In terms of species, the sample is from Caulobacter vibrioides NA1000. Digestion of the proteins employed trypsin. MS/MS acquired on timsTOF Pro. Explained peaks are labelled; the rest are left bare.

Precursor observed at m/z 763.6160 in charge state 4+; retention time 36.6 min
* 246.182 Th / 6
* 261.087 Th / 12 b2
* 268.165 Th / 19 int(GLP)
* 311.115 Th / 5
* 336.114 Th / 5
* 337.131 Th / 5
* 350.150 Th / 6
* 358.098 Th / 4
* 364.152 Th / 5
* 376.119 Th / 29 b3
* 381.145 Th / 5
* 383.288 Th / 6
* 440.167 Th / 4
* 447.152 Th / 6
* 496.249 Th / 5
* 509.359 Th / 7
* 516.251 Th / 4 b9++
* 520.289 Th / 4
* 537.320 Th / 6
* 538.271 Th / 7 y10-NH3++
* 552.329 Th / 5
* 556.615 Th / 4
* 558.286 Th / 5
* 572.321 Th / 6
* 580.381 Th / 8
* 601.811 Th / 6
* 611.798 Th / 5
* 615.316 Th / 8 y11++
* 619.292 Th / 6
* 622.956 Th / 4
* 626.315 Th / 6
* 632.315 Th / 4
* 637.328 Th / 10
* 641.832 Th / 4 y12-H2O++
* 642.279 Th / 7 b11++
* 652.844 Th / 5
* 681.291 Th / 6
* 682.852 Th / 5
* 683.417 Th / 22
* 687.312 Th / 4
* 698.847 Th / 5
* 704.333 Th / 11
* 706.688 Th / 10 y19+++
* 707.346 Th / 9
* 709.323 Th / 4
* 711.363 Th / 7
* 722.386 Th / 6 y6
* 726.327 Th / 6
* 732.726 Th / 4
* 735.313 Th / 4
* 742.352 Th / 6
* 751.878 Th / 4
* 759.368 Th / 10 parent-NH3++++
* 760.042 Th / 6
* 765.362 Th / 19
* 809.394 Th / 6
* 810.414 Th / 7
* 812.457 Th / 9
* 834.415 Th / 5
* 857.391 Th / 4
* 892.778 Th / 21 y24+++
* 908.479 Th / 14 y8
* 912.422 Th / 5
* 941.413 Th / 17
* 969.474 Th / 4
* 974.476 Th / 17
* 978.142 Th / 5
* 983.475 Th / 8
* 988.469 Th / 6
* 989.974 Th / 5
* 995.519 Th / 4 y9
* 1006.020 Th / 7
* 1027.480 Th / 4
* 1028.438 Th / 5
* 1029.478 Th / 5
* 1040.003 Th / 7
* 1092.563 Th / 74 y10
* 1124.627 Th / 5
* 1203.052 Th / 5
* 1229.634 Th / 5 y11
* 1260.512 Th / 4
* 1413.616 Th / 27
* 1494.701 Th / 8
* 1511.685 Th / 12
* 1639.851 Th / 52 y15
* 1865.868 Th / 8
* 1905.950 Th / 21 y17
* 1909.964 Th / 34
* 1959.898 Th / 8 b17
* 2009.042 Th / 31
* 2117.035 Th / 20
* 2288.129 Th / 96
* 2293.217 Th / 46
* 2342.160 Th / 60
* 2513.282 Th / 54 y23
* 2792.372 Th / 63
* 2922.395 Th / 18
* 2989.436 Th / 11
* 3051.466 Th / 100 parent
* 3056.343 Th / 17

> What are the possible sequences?
MEDYGLPKPDHEPLEAHPSVSGEFLTR
ID confidence: confident, 99%

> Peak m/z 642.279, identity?
The annotation at m/z 642.279 is b11++, which stands for the first 11 residues (MEDYGLPKPDH), charge 2+.

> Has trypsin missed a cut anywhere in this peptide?
The peptide contains none.

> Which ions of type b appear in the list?
b2, b3, b9, b11 and b17.